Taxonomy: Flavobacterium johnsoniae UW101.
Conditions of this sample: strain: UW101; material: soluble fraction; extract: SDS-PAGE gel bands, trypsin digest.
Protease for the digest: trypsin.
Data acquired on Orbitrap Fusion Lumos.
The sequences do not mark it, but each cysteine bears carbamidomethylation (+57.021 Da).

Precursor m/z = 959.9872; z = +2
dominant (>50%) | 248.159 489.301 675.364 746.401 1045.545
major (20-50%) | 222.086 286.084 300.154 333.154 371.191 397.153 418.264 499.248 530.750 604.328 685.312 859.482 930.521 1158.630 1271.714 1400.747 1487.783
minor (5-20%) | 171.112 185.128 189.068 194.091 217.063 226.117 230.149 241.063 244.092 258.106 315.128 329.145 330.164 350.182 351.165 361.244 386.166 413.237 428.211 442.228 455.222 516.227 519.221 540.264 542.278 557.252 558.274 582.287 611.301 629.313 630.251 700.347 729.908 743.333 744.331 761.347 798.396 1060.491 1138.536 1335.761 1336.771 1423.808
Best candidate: (ac)-M(ox)NKSELIDAIAADAGITK
Probability: 80%
Competing matches: M(ox)NK(ac)SELIDAIAADAGITK (15%)
The peaks do not settle the modification site.
Source protein: Histone family protein DNA-binding protein (Fjoh_0139, A5FNN8)
Location: 1-18
Species: Flavobacterium johnsoniae
Precursor neutral mass: 1917.960 Da
Assigned peaks under the best match: y5+ at 489.301, y2+ at 248.159, y8+ at 746.401, y11+ at 1045.545, y7+ at 675.364, y12+ at 1158.630, y4+ at 418.264, y10+ at 930.521, y6+ at 604.328, y15+ at 1487.783, b2-H2O+ at 286.084, y13+ at 1271.714, int. IDA at 300.154, y9+ at 859.482, int. DAIA at 371.191, y14+ at 1400.747, b9++ at 530.750, b9+ at 1060.491, y3+ at 361.244, y2-H2O+ at 230.149, int. AAD at 258.106, int. SEL at 330.164, b4+ at 519.221, b4-CH4SO+ at 455.222, int. DAG at 244.092, int. GI at 171.112, int. LIDA at 413.237, int. AI at 185.128, int. AADA at 329.145, int. ADAG at 315.128, b6-H2O+ at 743.333, b6+ at 761.347, b5-H2O+ at 630.251